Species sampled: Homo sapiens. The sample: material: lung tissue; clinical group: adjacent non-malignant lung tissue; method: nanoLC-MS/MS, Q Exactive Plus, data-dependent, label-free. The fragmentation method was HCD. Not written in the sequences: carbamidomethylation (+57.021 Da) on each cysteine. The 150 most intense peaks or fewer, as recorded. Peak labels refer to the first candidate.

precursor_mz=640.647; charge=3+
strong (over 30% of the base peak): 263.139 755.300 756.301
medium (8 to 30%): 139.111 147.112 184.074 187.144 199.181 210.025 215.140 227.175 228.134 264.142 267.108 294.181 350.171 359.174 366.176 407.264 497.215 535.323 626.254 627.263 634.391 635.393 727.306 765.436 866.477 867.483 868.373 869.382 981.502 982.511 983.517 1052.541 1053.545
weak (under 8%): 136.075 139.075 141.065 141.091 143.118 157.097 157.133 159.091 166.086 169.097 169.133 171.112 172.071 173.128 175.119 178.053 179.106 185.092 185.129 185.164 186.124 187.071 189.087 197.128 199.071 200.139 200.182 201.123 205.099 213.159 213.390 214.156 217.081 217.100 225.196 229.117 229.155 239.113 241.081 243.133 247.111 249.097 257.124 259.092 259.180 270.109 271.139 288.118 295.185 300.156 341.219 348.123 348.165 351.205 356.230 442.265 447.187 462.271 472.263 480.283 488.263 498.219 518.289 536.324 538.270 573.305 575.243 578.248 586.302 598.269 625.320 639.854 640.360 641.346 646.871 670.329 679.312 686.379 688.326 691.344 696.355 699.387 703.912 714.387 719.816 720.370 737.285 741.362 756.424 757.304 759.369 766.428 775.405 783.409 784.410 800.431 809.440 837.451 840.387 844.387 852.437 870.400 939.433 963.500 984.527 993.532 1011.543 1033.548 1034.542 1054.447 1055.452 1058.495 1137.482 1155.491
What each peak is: 147.112 y1, 157.133 int. IA-CO, 185.129 int. IA, 187.071 int. AD, 189.087 int. DT-CO, 199.071 int. DT-H2O, 200.139 int. VQ-CO, 201.123 int. EV-CO, 215.140 int. EI-CO, 217.081 int. DT, 228.134 int. VQ, 229.117 int. EV, 239.113 a2, 241.081 int. EE-H2O, 243.133 int. EI, 249.097 b2-H2O, 259.092 int. EE, 267.108 b2, 270.109 int. ADT-H2O, 288.118 int. ADT, 294.181 y2, 295.185 y2 isotope, 300.156 int. IAD, 341.219 int. VQI, 348.123 int. DTM, 348.165 b3-H2O, 359.174 int. MVQ, 366.176 b3, 407.264 y3, 447.187 int. DTMV, 497.215 b4, 498.219 b4 isotope, 535.323 y4, 536.324 y4 isotope, 578.248 b10²⁺, 626.254 b5, 627.263 b5 isotope, 634.391 y5, 635.393 y5 isotope, 727.306 a6, 737.285 b6-H2O, 755.300 b6, 756.301 b6 isotope, 757.304 b6 2nd isotope, 765.436 y6, 866.477 y7, 867.483 y7 isotope, 963.500 y8-H2O, 981.502 y8, 982.511 y8 isotope, 983.517 y8 2nd isotope, 984.527 y8 3rd isotope, 1052.541 y9, 1053.545 y9 isotope, 1054.447 b9, 1055.452 b9 isotope, 1137.482 b10-H2O, 1155.491 b10
Leading candidate: HEVMEEIADTMVQIFK 0.99
Mods: none
Chemical formula: C84H134N20O27S2
Bond coverage: 14 of 15